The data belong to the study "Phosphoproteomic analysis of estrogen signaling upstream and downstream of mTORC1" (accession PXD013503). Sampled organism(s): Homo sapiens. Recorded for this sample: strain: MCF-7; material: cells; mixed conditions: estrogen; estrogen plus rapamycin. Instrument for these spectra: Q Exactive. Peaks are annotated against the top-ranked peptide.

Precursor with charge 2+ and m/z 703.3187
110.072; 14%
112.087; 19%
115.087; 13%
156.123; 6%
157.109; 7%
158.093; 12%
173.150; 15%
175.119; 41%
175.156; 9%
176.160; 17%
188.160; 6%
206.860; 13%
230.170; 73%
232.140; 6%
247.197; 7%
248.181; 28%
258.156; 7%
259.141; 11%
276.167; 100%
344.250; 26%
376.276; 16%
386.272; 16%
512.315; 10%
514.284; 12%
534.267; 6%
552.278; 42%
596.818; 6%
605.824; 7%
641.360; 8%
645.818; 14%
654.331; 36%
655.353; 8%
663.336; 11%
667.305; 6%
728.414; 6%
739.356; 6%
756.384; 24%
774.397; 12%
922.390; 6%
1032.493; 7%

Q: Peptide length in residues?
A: Length: 9 residues.

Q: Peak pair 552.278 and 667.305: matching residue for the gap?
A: The interval measures 115.027 and matches aspartate (D), residue mass 115.027.

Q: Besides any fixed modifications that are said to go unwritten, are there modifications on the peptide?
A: Yes, it has a TMT 6/10/11-plex tag on the N-terminus and phosphorylation on S3.

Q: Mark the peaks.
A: 112.087 imm R-NH3, 157.109 y1-H2O, 158.093 y1-NH3, 175.119 y1, 230.170 cleaved tag, 258.156 y2-H2O, 259.141 y2-NH3, 276.167 y2, 386.272 b1, 512.315 b3-H3PO4, 534.267 y4-H2O, 552.278 y4, 641.360 b4-H3PO4, 654.331 precursor-H3PO4^2, 667.305 y5, 756.384 b5-H3PO4, 922.390 y8-H3PO4, 1032.493 b7-H3PO4

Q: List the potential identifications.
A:
* [TMT6plex]-RGS[Phospho]EDFETR (0.99)